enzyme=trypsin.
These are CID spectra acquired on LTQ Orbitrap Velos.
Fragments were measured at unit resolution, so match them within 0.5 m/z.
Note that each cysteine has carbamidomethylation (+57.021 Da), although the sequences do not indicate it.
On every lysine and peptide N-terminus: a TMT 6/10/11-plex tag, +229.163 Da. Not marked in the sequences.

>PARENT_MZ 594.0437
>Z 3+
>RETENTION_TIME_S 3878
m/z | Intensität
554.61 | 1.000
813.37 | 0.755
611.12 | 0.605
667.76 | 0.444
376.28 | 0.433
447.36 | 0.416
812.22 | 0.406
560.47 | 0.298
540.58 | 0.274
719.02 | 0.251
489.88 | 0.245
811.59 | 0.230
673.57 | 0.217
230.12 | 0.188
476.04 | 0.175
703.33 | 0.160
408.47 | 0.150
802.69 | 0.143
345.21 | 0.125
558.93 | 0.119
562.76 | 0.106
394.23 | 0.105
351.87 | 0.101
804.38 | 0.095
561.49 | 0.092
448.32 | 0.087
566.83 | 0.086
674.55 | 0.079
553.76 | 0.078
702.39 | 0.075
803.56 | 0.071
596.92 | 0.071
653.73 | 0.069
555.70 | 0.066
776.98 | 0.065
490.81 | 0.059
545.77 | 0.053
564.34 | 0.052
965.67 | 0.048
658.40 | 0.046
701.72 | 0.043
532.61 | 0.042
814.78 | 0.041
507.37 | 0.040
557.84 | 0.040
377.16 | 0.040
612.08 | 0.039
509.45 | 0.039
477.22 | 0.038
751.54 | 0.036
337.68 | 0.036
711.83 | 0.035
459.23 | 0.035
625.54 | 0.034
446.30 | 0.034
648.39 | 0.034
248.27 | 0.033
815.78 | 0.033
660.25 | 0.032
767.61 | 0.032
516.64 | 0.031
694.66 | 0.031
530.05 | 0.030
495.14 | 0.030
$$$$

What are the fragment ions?
- 376.28: y1 +K
- 447.36: y2 +A
- 560.47: y3 +L
- 673.57: y4 +L
- 802.69: y5 +E
- 965.67: y6 +Y
- 345.21: b1 +D
- 351.87: b2^2 +K
- 408.47: b3^2 +L
- 489.88: b4^2 +Y
- 554.61: b5^2 +E
- 611.12: b6^2 +L
- 667.76: b7^2 +L
- 703.33: b8^2 +A
- 377.16: y1 13C
- 448.32: y2 13C
- 561.49: y3 13C
- 803.56: y5 13C

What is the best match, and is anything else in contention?
- DKLYELLAK (confident)

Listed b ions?
b1, b2, b3, b4, b5, b6, b7 and b8.

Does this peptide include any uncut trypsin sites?
1 left uncut: after K2.

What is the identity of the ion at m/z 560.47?
m/z 560.47 = y3; the last 3 residues (LAK), charge 1+.

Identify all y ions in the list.
y1, y2, y3, y4, y5 and y6.